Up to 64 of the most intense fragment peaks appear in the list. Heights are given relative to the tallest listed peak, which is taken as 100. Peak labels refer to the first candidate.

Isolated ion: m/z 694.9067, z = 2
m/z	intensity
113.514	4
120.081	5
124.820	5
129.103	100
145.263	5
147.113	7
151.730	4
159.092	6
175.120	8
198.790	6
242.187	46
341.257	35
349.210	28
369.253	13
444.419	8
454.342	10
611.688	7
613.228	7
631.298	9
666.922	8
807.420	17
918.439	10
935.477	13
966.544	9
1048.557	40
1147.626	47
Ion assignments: y1 (147.113); y3 (349.210); y7 (807.420); y8 (935.477); y9 (1048.557); y10 (1147.626); b2 (242.187); b3 (341.257); b4 (454.342); y1-H2O (129.103); y8-NH3 (918.439)
Match: LKVIQTLEDTTK [0.99]
Mods: none | Formula: C61H109N15O21 | Precursor mass error: +4.7 ppm | Backbone bonds with an ion: 6 of 11 | From protein: TBC1 domain family member 9 (TBC1D9, Q6ZT07) | Residues: 798-809 | Species: Homo sapiens | Precursor neutral mass: 1387.799 Da | Residues whose order the peaks leave open: L1-K2, T6-D9

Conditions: The sample originates from Homo sapiens. Proteolytic enzyme: trypsin. For these spectra the fragmentation method was HCD.